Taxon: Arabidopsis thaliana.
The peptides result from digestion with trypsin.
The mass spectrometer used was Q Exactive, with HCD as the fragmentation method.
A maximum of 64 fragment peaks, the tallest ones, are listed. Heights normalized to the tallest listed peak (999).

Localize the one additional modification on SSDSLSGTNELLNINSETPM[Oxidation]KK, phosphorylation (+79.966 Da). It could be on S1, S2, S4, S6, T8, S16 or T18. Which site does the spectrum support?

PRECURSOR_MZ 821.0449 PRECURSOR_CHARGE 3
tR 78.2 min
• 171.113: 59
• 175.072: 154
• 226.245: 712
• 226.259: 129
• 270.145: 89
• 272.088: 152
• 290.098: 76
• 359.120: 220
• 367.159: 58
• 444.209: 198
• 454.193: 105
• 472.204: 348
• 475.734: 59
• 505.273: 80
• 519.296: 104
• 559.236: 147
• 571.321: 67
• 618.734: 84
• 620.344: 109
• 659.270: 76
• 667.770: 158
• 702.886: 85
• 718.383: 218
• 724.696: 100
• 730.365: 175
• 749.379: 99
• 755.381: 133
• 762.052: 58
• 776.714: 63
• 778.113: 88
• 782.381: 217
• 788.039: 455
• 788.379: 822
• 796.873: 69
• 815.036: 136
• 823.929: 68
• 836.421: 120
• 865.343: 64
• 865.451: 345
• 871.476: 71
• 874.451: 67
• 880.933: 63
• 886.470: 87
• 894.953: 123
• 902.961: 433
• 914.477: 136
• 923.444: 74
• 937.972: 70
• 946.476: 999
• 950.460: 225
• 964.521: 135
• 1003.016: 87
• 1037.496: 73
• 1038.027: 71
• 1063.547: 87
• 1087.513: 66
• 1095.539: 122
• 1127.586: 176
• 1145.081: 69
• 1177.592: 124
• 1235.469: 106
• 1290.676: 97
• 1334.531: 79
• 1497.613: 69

The signal assigned to b2 at 175.072 and b3 at 290.098 is compatible with S4 and not with S2. It is S4, and not S6, that fits y17²⁺ at 946.476 and y18²⁺ at 1003.016. The ions b2 at 175.072 and b3 at 290.098 fit S4 and not S1. The modified residue is S4: SSDS[Phospho]LSGTNELLNINSETPM[Oxidation]KK.

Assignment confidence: fairly confident, 90%
Ions assigned: 175.072 [b2], 272.088 [b3-H2O], 290.098 [b3], 359.120 [b4-H3PO4], 444.209 [int(INSE)], 472.204 [b5-H3PO4], 475.734 [y8²⁺], 519.296 [y4], 559.236 [b6-H3PO4], 620.344 [y5], 749.379 [y6], 788.379 [prec-H3PO4³⁺], 815.036 [prec-H2O³⁺], 823.929 [y14²⁺], 836.421 [y7], 865.451 [y15-H2O²⁺], 874.451 [y15²⁺], 886.470 [y8-CH4SO], 902.961 [y16²⁺], 914.477 [y17-CH4SO²⁺], 937.972 [y17-NH3²⁺], 946.476 [y17²⁺], 950.460 [y8], 1003.016 [y18²⁺], 1063.547 [y9], 1177.592 [y10], 1290.676 [y11]